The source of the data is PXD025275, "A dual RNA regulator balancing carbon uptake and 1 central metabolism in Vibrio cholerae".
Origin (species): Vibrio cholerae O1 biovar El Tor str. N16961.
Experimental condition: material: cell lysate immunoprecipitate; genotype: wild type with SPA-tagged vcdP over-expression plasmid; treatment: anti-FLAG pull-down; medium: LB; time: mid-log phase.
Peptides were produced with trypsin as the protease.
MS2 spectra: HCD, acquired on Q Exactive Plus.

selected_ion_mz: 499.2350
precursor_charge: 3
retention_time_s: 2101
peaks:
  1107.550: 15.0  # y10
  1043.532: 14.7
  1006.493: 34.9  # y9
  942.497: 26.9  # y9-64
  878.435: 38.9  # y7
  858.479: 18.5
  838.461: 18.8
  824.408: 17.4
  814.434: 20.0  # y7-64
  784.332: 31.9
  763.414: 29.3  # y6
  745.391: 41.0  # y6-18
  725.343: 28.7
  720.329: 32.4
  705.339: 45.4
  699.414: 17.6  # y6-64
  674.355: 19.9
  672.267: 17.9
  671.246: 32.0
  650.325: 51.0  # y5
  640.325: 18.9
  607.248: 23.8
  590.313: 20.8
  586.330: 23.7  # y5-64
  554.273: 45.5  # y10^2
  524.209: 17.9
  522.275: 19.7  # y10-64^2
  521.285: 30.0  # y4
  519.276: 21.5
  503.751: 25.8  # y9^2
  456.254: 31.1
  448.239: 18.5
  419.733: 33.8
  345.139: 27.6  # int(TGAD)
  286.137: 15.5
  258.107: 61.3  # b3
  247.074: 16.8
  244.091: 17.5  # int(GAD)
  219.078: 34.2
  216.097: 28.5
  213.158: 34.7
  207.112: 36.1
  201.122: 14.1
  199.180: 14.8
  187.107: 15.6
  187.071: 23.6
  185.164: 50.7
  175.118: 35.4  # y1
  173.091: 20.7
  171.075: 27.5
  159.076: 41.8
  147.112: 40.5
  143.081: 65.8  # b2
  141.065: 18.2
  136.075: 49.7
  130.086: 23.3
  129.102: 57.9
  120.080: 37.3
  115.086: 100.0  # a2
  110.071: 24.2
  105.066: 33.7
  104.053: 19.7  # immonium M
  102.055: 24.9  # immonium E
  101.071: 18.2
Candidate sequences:
1) AADMTGADIEAM[+15.9949]KR - secure, 99%
PTMs: oxidation on M12
Formula: C59H102N18O23S2
Precursor error: +1.7 ppm
Explained intensity: 40%
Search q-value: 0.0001
Protein: Large ribosomal subunit protein uL11 (rplK, Q9KV34)
Protein's organism: Vibrio cholerae
Order taken from the database: G6-A7, A11-K13